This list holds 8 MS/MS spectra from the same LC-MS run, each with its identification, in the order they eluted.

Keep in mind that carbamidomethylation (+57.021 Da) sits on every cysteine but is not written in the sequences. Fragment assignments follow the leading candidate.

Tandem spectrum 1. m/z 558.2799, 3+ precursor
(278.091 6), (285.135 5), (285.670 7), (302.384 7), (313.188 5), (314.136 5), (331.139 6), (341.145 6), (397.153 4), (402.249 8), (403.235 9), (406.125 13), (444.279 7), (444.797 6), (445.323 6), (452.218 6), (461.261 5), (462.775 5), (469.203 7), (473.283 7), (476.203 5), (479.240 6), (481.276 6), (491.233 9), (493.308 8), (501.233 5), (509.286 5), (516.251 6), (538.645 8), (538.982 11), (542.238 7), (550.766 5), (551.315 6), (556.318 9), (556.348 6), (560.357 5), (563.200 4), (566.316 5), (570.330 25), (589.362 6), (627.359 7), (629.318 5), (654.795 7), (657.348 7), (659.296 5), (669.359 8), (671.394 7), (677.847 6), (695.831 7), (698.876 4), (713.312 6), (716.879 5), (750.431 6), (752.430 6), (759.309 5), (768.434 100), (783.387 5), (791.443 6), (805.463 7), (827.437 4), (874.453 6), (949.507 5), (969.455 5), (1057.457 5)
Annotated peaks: 402.249 y3+, 473.283 y4+, 570.330 y5+, 285.670 y5++, 671.394 y6+, 768.434 y7+, 698.876 y13++, 406.125 b3+, 750.431 y7-H2O+, 759.309 b7-H2O+
Proposed peptide: M[Oxidation]EEVNSAKPTPALNR - 99%
PTMs: oxidation on M1
Error: -4.3 ppm
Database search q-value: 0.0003

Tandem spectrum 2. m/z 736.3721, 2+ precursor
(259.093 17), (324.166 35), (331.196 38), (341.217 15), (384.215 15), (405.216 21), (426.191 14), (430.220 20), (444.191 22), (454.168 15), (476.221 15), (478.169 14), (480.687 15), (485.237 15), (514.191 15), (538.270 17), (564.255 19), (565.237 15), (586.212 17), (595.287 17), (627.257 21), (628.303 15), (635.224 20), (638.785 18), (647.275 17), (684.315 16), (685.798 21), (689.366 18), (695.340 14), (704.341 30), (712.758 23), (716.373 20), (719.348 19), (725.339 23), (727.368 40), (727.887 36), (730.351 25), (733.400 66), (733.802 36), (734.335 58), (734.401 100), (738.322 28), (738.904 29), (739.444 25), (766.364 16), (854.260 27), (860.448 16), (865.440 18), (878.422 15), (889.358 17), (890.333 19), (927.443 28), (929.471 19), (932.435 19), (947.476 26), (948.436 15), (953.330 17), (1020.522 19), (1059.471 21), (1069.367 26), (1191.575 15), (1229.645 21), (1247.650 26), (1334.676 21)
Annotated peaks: 1020.522 y10+, 1247.650 y12+, 1334.676 y13+, 324.166 b3+, 695.340 b7+, 647.275 y6-NH3+, 1229.645 y12-H2O+, 727.368 prec-H2O++
Proposed peptide: HSVQGVSITDETAK - 90%
PTMs: none
Error: -1.2 ppm
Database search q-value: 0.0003

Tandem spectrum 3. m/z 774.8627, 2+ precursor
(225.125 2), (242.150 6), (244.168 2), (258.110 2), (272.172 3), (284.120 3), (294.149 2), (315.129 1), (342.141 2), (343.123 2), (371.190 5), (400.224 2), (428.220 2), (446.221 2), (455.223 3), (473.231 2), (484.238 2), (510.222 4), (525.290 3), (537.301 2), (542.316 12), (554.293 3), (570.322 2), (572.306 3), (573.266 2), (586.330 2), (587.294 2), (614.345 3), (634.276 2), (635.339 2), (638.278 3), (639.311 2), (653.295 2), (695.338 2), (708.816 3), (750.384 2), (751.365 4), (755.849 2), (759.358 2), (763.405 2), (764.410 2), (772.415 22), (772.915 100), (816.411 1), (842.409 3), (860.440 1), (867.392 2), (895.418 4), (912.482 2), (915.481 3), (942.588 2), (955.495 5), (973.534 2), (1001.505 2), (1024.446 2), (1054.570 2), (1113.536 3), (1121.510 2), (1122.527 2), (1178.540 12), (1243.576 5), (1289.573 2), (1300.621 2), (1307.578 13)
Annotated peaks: 294.149 y2+, 510.222 y4+, 638.278 y5+, 751.365 y6+, 895.418 y8+, 1024.446 y9+, 1121.510 y10+, 1178.540 y11+, 1307.578 y12+, 242.150 b2+, 371.190 b3+, 428.220 b4+, 446.221 y4-CH4SO+, 1243.576 y12-CH4SO+, 1289.573 y12-H2O+, 225.125 b2-NH3+, 315.129 QEG internal, 484.238 PEGSL internal
Proposed peptide: IQEGPEGSLQSEM[Oxidation]K - 99%
PTMs: oxidation on M13
Error: -1.9 ppm
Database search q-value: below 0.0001

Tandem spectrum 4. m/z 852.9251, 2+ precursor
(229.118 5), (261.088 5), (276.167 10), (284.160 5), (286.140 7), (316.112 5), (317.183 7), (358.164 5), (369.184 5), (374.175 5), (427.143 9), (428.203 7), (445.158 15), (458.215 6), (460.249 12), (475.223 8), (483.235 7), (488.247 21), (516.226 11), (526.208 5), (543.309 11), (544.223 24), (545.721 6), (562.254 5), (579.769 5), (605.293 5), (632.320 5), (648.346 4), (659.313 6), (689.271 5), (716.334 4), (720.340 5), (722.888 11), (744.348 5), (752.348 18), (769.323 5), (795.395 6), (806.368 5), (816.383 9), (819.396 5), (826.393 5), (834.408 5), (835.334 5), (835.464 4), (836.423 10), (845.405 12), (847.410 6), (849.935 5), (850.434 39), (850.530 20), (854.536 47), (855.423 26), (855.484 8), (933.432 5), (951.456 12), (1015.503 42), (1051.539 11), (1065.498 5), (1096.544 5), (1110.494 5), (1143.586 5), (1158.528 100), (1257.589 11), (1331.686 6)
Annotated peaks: 460.249 y4+, 1015.503 y9+, 1143.586 y10+, 1331.686 y12+, 722.888 y13++, 261.088 b2+, 374.175 b3+, 475.223 b4+, 562.254 b5+
Proposed peptide: MEITSKPTELDGIDR - 90%
PTMs: none
Error: -2.6 ppm
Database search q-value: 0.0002

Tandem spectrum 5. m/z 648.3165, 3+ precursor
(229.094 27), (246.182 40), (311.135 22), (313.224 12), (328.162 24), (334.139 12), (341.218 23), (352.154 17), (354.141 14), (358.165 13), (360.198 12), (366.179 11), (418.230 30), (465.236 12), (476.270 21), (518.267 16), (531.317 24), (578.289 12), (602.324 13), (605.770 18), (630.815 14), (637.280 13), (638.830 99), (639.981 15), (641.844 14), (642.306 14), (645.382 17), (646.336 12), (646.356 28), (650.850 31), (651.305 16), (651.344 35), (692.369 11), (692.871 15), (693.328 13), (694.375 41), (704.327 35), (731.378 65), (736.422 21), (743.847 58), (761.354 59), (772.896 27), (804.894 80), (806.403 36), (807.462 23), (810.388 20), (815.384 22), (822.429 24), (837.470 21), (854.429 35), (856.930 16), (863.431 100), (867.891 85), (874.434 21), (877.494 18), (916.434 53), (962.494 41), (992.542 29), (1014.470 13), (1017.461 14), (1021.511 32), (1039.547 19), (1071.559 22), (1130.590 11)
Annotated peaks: 311.135 y5++, 605.770 y10++, 743.847 y12++, 856.930 y14++, 602.324 b5-H2O+, 642.306 prec-H2O+++
Proposed peptide: ETLIYLSHLDHEDTEK - 90%
PTMs: none
Error: -2.2 ppm
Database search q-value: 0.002

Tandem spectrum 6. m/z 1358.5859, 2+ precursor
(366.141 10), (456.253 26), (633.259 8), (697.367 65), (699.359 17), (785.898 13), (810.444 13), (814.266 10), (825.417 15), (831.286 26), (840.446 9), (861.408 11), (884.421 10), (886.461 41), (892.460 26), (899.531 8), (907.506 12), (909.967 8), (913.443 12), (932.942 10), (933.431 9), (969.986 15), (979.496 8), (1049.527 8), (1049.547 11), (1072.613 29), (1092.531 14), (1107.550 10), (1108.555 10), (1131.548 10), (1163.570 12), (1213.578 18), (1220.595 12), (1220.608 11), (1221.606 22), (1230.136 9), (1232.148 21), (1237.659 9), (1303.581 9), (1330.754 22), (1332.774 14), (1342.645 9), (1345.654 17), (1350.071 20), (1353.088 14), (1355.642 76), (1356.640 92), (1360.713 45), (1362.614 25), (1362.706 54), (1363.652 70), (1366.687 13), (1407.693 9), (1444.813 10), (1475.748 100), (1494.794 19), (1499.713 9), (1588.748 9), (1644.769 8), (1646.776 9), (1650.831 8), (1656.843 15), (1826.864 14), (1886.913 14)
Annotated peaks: 456.253 y4+, 697.367 y7+, 825.417 y8+, 1213.578 y11+, 1644.769 y15+, 831.286 b7+, 814.266 b7-NH3+, 1350.071 prec-NH3++
Proposed peptide: DNWEDGNPGSWGTSPQYQPGSPPSR - 90%
PTMs: none
Error: -0.5 ppm
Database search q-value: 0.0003

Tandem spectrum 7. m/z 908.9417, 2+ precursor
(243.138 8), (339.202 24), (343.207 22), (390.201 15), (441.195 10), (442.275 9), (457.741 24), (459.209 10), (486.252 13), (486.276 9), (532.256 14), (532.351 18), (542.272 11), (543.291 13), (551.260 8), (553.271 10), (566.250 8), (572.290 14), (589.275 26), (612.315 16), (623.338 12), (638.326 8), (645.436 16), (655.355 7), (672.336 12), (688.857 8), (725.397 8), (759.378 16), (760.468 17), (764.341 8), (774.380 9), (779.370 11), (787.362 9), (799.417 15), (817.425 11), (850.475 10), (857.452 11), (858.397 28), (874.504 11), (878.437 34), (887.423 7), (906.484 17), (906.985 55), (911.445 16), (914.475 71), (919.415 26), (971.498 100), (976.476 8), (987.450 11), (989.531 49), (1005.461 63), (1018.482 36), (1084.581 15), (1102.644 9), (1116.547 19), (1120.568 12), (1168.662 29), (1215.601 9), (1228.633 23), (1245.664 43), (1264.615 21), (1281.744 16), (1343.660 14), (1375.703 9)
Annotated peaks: 532.256 y4+, 589.275 y5+, 759.378 y7+, 919.415 y8+, 1018.482 y9+, 1264.615 y11+, 390.201 b3+, 553.271 b4+, 799.417 b6+
Proposed peptide: IFEYFVVCGLGPEMR - 90%
PTMs: only the fixed ones
Error: +0.0 ppm
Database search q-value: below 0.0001

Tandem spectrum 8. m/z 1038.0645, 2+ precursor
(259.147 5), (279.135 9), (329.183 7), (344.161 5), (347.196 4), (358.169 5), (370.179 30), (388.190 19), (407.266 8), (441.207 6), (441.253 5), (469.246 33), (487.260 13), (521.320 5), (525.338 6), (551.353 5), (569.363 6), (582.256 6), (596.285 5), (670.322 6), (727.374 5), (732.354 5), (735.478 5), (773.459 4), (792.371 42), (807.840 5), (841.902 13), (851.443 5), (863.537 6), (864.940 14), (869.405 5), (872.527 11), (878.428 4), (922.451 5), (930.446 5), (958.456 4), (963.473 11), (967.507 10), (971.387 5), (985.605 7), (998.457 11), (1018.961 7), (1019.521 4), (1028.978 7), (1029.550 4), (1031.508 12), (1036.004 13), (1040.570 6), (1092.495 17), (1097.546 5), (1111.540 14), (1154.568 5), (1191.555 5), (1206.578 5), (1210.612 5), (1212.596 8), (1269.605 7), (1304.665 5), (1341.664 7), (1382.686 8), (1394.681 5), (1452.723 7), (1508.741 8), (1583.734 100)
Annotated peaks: 407.266 y3+, 998.457 y9+, 1111.540 y10+, 1212.596 y11+, 727.374 y13++, 551.353 b6+, 735.478 b8+, 863.537 b9+, 1029.550 prec-NH3++
Proposed peptide: APLVVAAIQTLGNM[Oxidation]GESLFK - 90%
PTMs: oxidation on M14
Error: +0.6 ppm
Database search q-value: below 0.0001

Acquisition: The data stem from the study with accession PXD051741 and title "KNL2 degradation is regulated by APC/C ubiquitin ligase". Source species: Arabidopsis thaliana. Sample details: extract: IgG bead affinity purification, in-gel tryptic digest. The proteins were cleaved with trypsin. These spectra were measured on maXis.